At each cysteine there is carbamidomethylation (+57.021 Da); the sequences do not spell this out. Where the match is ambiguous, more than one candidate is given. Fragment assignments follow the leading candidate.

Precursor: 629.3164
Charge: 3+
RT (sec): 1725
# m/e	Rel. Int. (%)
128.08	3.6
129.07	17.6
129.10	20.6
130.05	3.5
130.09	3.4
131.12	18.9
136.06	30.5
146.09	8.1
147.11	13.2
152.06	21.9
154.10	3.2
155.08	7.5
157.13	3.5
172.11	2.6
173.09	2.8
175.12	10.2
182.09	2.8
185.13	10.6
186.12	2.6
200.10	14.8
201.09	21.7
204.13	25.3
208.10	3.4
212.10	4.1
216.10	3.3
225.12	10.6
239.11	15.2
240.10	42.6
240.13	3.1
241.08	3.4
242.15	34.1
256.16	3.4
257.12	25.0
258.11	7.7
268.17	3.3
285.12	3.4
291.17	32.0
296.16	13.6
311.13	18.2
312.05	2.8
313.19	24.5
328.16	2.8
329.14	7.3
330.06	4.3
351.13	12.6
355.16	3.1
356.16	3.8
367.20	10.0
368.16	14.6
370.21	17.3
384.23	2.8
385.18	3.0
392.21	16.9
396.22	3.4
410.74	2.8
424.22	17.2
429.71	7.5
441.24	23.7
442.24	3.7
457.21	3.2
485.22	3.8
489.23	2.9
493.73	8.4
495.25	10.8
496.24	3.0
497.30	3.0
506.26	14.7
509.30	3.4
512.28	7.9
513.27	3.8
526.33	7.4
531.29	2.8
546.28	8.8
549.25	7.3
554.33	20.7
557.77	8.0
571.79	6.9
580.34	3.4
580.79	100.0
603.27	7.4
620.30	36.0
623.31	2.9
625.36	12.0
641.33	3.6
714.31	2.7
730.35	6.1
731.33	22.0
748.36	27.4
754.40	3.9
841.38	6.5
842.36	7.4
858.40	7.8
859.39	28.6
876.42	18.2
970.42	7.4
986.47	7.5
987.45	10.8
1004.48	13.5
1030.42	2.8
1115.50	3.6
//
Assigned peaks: y1 at 147.11, y2 at 204.13, y3 at 291.17, y4 at 392.21, y5 at 506.26, y6 at 620.30, y7 at 748.36, y8 at 876.42, y9 at 1004.48, b2 at 242.15, b3 at 370.21, b4 at 441.24, b5 at 554.33, b6 at 625.36, b7 at 754.40, y1-H2O at 129.10, y1-NH3 at 130.09, y2-H2O at 186.12, y5-NH3 at 489.23, y6-NH3 at 603.27, y7-H2O at 730.35, y7-NH3 at 731.33, y8-H2O at 858.40, y8-NH3 at 859.39, y8-H2O(2+) at 429.71, y9-H2O at 986.47, y9-NH3 at 987.45, y9-H2O(2+) at 493.73, y10-NH3 at 1115.50, y10-H2O(2+) at 557.77, b2-NH3 at 225.12, b4-NH3 at 424.22, a5 at 526.33, p-H2O(3+) at 623.31, int(AL-CO) at 157.13, int(QA-CO) at 172.11, int(AE-CO) at 173.09, int(AL) at 185.13, int(QA) at 200.10, int(AE) at 201.09, int(NT) at 216.10, int(EQ-H2O) at 240.10, int(ALA) at 256.16, int(QQ) at 257.12, int(EQ) at 258.11, int(AEQ-H2O) at 311.13, int(QAL) at 313.19, int(QQA) at 328.16, int(AEQ) at 329.14, int(QALA) at 384.23, int(QQQ) at 385.18, int(AEQQ) at 457.21
What it could be:
  LQQALAEQQQQNNTSGK, probability 0.99
PTMs: none
Elemental formula: C76H128N26O30
Mass error: -0.8 ppm
Share of listed intensity explained: 62%
Bond coverage: 15 of 16
Source protein: Mediator of RNA polymerase II transcription subunit 31 (MED31, Q9Y3C7)
Position in protein: 115-131
Organism: Homo sapiens
Precursor neutral mass: 1884.927 Da
Residues whose order the peaks leave open: L1-Q2

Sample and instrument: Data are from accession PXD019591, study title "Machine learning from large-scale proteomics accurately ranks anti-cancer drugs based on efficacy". The sample was obtained from Homo sapiens. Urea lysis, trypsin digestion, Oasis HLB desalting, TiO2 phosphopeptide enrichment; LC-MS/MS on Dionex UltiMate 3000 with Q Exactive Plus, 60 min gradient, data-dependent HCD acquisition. Sample details: material: cancer cell line. Peptides were produced with trypsin as the protease. Tandem mass spectra were obtained on Q Exactive Plus by means of HCD fragmentation.